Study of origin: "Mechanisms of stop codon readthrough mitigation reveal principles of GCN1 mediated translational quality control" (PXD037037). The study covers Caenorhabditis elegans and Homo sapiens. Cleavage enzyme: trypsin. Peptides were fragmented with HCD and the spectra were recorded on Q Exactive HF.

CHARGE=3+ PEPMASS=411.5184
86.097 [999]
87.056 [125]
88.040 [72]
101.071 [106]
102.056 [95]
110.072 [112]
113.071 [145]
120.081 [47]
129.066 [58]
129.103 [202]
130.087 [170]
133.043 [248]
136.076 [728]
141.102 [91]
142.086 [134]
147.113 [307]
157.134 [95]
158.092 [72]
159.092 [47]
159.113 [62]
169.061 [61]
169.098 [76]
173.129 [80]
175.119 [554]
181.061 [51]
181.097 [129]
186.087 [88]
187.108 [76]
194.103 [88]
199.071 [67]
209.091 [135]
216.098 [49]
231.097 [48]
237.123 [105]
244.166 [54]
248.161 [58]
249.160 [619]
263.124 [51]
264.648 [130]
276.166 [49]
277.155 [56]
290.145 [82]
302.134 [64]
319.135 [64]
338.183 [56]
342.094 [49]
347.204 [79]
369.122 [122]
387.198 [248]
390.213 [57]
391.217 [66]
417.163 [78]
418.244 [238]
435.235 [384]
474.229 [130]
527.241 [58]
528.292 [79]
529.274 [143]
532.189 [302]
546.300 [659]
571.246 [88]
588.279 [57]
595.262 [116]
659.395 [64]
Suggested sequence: K[Carboxymethyl]DDDLNSPDR (confidence 70%)
Measured neutral mass: 1231.533 Da
Peak labels:
175.119 y1 +R
290.145 y2 +D
387.198 y3 +P
194.103 y3(2+)
474.229 y4 +S
588.279 y5 +N
302.134 b2 +K[Carboxymethyl]D
417.163 b3 +D
532.189 b4 +D
158.092 y1-NH3
571.246 y5-NH3
159.113 a1
86.097 imm L/I
87.056 imm N
88.040 imm D